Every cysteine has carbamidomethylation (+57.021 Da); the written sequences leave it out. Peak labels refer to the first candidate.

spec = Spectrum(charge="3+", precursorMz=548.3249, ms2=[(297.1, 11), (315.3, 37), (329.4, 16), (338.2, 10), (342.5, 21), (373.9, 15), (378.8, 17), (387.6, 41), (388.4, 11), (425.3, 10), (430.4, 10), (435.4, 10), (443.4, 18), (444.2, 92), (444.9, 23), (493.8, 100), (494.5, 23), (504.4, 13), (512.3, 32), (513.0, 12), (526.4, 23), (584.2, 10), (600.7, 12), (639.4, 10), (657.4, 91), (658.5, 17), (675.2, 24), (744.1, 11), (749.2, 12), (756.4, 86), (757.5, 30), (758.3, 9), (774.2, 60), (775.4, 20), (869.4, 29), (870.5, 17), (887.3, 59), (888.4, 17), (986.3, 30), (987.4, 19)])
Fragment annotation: y3-18 (297.1); y3 (315.3); b5^2+ or b3-17 (338.2); y7^2+ (378.8); b6^2+ (387.6); y4-18 (425.3); y11^3+ (430.4); y8^2+ or b7-18^2+ (435.4); b7^2+ (444.2); b8^2+ (493.8); b10^2+ (600.7); y6-18 (639.4); y6 (657.4); y6 isotope (658.5); b5 (675.2); y13^2+ (744.1); b13^2+ (749.2); y7 (756.4); y7 isotope (757.5); b6 (774.2); b6 isotope (775.4); y8 (869.4); y8 isotope (870.5); b7 (887.3); b7 isotope (888.4); b8 (986.3); b8 isotope (987.4)
Shortlist:
  RPTCCVLVLTKPAK	99%
Modified residues: only the fixed ones; Chemical formula: C71H127N21O19S2; Error: +28.6 ppm; Bonds covered: 9 of 13; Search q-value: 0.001; Protein match: H/ACA ribonucleoprotein complex subunit 2 (Os06g0274200, B9FSQ2); Location: 107-120; Species: Oryza sativa; Observed mass: 1641.953 Da; Order taken from the database: P2-T3, L9-T10, P12-A13

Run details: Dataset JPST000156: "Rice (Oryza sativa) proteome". The sample was sourced from Oryza sativa. Shotgun proteogenomics of undifferentiated cultured rice cells to build a proteome database that maps peptides to the rice genome and finds novel gene features. Tryptic digests were analysed unfractionated or after strong cation exchange or isoelectric focusing fractionation. Sample details: material: undifferentiated cultured cells; extract: tryptic digest; fraction: SCX fraction 5. Digestion enzyme: trypsin. The measurements were made on LTQ Orbitrap. Fragment masses are of low resolution, good to about 0.5 m/z.